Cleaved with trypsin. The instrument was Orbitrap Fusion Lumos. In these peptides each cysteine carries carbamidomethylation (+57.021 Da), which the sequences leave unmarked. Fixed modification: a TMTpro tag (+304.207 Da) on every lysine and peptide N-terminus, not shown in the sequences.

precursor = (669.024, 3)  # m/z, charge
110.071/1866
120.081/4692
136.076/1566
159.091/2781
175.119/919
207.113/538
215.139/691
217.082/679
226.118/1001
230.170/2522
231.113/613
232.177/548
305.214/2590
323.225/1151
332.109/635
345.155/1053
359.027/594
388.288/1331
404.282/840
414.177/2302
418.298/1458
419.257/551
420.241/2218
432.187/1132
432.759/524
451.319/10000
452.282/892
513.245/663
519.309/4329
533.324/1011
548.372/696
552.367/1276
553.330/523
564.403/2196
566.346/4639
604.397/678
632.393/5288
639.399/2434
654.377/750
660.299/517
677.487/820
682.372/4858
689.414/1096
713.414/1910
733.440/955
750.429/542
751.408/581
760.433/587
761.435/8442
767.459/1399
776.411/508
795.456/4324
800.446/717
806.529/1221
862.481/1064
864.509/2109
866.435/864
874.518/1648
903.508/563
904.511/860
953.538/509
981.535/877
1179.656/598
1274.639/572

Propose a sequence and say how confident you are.
FTEIWCPQSTK
ID confidence: good, 90%

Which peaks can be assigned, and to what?
451.319	y1
552.367	y2
639.399	y3
767.459	y4
864.509	y5
432.759	y5(2+)
452.282	b1
553.330	b2
682.372	b3
795.456	b4
981.535	b5
750.429	y4-NH3
654.377	a3
953.538	a5
120.081	immonium F
159.091	immonium W
305.214	cleaved tag

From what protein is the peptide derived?
Midasin (Mdn1, A2ANY6), residues 1535 to 1545.

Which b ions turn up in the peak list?
b1, b2, b3, b4 and b5.

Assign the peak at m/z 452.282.
The ion observed at m/z 452.282 is b1. It represents the first residue (F), charge 1+.